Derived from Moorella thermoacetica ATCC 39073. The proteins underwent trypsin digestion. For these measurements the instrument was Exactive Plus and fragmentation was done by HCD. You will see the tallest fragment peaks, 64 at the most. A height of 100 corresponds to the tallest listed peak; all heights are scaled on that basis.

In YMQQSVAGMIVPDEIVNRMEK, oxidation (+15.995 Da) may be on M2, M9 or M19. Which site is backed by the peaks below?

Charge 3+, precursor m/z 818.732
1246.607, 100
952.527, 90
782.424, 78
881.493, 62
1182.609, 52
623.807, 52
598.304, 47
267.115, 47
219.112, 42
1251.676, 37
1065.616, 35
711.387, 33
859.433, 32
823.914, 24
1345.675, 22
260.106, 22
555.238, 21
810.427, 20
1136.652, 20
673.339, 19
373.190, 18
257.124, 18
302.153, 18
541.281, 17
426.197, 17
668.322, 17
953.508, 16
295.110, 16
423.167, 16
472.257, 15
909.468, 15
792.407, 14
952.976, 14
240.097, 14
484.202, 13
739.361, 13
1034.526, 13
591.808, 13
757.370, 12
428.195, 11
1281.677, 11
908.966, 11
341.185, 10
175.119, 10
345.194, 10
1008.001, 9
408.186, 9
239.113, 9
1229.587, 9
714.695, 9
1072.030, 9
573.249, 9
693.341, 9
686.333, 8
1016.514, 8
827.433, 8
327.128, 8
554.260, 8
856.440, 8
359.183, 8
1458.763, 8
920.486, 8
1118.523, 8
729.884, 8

With the modification on M19 there is a fit to y10 2+ at 623.807, y10 at 1246.607 and y11 at 1345.675; with it on M9 there is not. Looking at y10 2+ at 623.807, y15 2+ at 859.433 and y10 at 1246.607, the match is with M19, not with M2. Localized to M19: YMQQSVAGMIVPDEIVNRM[Oxidation]EK.

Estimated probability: 0.99
Interpreted peaks: 260.106 [internal-AGM], 267.115 [a2], 295.110 [b2], 302.153 [internal-GMI], 373.190 [internal-AGMI], 423.167 [b3], 591.808 [y10-CH4SO 2+], 623.807 [y10 2+], 668.322 [internal-PDEIVN], 673.339 [y11 2+], 729.884 [y12 2+], 792.407 [y6], 823.914 [y14 2+], 827.433 [y15-CH4SO 2+], 859.433 [y15 2+], 908.966 [y16 2+], 909.468 [y16 2+ iso1], 1034.526 [y8], 1072.030 [y19-NH3 2+], 1182.609 [y10-CH4SO], 1229.587 [y10-NH3], 1246.607 [y10], 1281.677 [y11-CH4SO], 1345.675 [y11], 1458.763 [y12]
Looks chimeric with: ETGVDALAVAIGTAHGR (2+), giving 175.119 [y1], 541.281 [y5], 573.249 [b6], 598.304 [y6], 686.333 [b7], 711.387 [y7], 757.370 [b8], 782.424 [y8], 856.440 [b9], 881.493 [y9], 952.527 [y10], 1065.616 [y11], 1136.652 [y12], 1251.676 [y13]